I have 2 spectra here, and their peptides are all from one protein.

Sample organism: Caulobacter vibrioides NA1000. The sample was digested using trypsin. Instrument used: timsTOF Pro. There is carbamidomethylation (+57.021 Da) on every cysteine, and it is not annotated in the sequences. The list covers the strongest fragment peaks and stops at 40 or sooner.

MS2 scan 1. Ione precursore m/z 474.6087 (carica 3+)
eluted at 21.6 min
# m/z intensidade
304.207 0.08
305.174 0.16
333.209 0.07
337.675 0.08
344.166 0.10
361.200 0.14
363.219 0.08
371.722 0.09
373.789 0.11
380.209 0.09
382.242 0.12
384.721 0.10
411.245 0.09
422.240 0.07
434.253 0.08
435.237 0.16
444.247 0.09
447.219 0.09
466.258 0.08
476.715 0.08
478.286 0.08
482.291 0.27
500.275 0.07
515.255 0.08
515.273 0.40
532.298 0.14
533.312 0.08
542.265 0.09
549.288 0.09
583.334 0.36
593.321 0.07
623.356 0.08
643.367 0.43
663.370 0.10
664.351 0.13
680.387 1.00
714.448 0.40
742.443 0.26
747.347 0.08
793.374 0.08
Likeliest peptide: GFRPGKVPTAHVR [99%]
Identified fragments: 411.25 y(3), 482.29 y(4), 583.33 y(5), 680.39 y(6), 361.20 b(3), 515.27 b(5), 643.37 b(6), 742.44 b(7), 371.72 b(7)++, 663.37 y(6)-NH3, 344.17 b(3)-NH3, 333.21 a(3), 714.45 a(7)

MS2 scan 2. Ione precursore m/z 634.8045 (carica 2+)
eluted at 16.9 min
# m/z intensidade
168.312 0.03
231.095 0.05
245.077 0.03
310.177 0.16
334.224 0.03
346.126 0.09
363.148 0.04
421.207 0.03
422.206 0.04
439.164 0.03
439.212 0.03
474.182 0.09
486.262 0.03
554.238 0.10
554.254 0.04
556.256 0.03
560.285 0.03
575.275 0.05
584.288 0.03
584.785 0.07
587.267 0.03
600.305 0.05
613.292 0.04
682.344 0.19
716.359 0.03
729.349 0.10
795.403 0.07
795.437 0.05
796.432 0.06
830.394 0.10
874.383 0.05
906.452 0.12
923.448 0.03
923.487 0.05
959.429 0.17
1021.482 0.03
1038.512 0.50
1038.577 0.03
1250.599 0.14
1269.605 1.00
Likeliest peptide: TEDQLKDEYK [99%]
Identified fragments: 310.18 y(2), 439.21 y(3), 554.24 y(4), 682.34 y(5), 795.44 y(6), 923.49 y(7), 1038.51 y(8), 584.29 y(9)++, 231.10 b(2), 346.13 b(3), 474.18 b(4), 587.27 b(5), 830.39 b(7), 959.43 b(8), 421.21 y(3)-H2O, 906.45 y(7)-NH3, 1021.48 y(8)-NH3, 575.28 y(9)-H2O++, 245.08 internal ED

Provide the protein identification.
Trigger factor (tig, B8GX17).

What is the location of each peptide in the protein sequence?
GFRPGKVPTAHVR (43-55), TEDQLKDEYK (341-350).

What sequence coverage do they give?
Of the 452 residues in the protein, the peptides cover 23, or 5%.